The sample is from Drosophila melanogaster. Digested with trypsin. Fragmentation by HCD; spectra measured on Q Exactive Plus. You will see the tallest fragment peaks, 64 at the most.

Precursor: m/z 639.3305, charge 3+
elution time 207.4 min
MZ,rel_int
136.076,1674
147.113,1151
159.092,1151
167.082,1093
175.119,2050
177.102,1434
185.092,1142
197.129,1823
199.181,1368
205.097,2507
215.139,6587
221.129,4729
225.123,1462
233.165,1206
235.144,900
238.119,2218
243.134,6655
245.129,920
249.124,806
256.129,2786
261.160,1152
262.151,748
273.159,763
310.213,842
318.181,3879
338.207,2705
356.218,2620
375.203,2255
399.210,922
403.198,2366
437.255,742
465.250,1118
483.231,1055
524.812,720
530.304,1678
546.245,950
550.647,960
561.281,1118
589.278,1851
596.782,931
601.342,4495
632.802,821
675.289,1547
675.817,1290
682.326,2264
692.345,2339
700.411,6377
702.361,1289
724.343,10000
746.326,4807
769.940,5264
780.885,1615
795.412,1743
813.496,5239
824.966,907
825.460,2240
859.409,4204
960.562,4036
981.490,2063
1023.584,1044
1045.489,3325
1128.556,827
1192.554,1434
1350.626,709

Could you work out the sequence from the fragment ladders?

Precursor: m/z 639.3305; charge: 3+; neutral mass: 1914.970 Da.

y series, C-terminal residue first, counted from water plus a proton (19.018):
y1 175.119: +156.101 = R
y2 262.151: +87.032 = S
y3 399.210: +137.059 = H
y4 546.245: +147.035 = M(+15.99)
y5 675.289: +129.044 = E
y6 746.326: +71.037 = A
y7 859.409: +113.083 = L/I
y8 1045.489: +186.080 = W
y9 1192.554: +147.065 = F
y11 1350.626: +158.072 = a gap that could be A + S, or G + T
Subtracting the last y ion from MH+: 565.35 = an unassigned stretch

b series | from N-terminus | start H+ (1.007):
b2 243.134: +242.127 = a gap that could be E + L/I, or K + N
b3 356.218: +113.084 = L/I

Between the cleavages of b 356.218 and y 1350.626, by the precursor mass: 210.14 = a gap that could be L/I + P

Together the steps give [gap 242.127]L[gap 210.14][gap 158.072]FWLAEM[Oxidation]HSR, with each open stretch written as its mass. L is written for L/I.

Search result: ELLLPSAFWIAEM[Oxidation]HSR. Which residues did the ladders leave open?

EL accounts for the 242.127 gap (calc. 242.127).
LP accounts for the 210.14 gap (calc. 210.137).
SA accounts for the 158.072 gap (calc. 158.069).
The peptide's calculated mass is 1914.966 Da.

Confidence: 99%
Annotation: [(724.343, "y12^2"), (243.134, "b2"), (215.139, "a2"), (746.326, "y6"), (859.409, "y7"), (1045.489, "y8"), (256.129, "internal-PSA"), (338.207, "b3-H2O"), (356.218, "b3"), (403.198, "internal-PSAF"), (692.345, "y12-CH4SO^2"), (682.326, "y6-CH4SO"), (238.119, "internal-PSA-H2O"), (981.490, "y8-CH4SO"), (175.119, "y1"), (589.278, "internal-PSAFW"), (795.412, "y7-CH4SO"), (780.885, "y13^2"), (675.289, "y5"), (225.123, "b2-H2O"), (1192.554, "y9"), (675.817, "y11^2"), (702.361, "internal-PSAFWI"), (159.092, "immonium W"), (546.245, "y4"), (596.782, "y9^2"), (399.210, "y3"), (1128.556, "y9-CH4SO"), (262.151, "y2"), (1350.626, "y11")]